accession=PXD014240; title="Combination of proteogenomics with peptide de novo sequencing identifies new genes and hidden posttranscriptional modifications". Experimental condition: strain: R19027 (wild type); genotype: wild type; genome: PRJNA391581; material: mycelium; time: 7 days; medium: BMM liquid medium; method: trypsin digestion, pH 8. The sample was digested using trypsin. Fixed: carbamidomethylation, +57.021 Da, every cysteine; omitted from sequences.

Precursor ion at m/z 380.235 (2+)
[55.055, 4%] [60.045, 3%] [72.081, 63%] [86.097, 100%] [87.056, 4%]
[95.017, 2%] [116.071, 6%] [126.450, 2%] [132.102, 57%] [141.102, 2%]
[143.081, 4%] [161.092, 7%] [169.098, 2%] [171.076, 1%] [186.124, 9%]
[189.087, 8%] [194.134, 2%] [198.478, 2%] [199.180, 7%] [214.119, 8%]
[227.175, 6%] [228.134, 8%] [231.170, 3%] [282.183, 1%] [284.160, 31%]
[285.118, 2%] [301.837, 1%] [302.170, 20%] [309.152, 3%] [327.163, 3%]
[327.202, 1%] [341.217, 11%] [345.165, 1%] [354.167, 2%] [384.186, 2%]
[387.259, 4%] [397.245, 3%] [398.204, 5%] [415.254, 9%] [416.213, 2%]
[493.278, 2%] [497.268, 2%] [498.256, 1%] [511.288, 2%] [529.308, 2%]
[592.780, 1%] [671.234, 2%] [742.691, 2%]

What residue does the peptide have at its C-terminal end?
Leucine or isoleucine, i.e. L/I.

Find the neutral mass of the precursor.
758.455 Da, obtained as 2 × (m/z − 1.00728).

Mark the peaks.
60.05 → a1+
72.08 → imm V
86.10 → imm L/I
87.06 → imm N
132.10 → y1+
161.09 → a2+
171.08 → b2-H2O+
186.12 → internal NV-CO
189.09 → b2+
199.18 → internal LI-CO
214.12 → internal NV
227.18 → internal LI
228.13 → internal IN
231.17 → y2+
284.16 → b3-H2O+
302.17 → b3+
327.20 → y3-H2O+
341.22 → internal LIN
387.26 → a4+
397.25 → b4-H2O+
415.25 → b4+
511.29 → b5-H2O+

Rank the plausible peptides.
STLINVL (prob. 0.95)

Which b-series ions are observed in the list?
b2, b3 and b4.